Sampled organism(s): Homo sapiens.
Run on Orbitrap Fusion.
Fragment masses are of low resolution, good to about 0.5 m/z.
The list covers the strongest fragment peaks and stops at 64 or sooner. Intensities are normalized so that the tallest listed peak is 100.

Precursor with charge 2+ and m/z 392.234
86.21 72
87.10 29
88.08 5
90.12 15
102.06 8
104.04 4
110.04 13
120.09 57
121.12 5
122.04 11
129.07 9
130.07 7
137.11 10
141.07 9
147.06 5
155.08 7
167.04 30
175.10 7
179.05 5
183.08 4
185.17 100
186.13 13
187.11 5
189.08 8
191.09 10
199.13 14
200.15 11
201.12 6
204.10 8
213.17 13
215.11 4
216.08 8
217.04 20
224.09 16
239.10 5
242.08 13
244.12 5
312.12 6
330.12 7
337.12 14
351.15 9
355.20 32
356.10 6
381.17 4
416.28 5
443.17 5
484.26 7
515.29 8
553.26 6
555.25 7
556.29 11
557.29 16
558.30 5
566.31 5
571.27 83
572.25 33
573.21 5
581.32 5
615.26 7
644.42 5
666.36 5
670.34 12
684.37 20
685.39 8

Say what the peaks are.
* 242.08 = y2 +GR[Label:13C(6)15N(4)]
* 355.20 = y3 +L
* 484.26 = y4 +E
* 571.27 = y5 +S
* 684.37 = y6 +L
* 213.17 = b2 +VL
* 167.04 = y1-H2O
* 224.09 = y2-H2O
* 337.12 = y3-H2O
* 553.26 = y5-H2O
* 666.36 = y6-H2O
* 581.32 = b6-H2O
* 185.17 = a2 or y1
* 86.21 = imm. L/I
* 356.10 = y3 iso1
* 572.25 = y5 iso1
* 685.39 = y6 iso1

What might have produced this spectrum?
  VLSELGR[Label:13C(6)15N(4)]	0.99

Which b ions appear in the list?
b2.

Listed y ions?
y2, y3, y4, y5 and y6.

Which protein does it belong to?
Isoleucine--tRNA ligase, mitochondrial (IARS2, Q9NSE4), residues 164 to 170.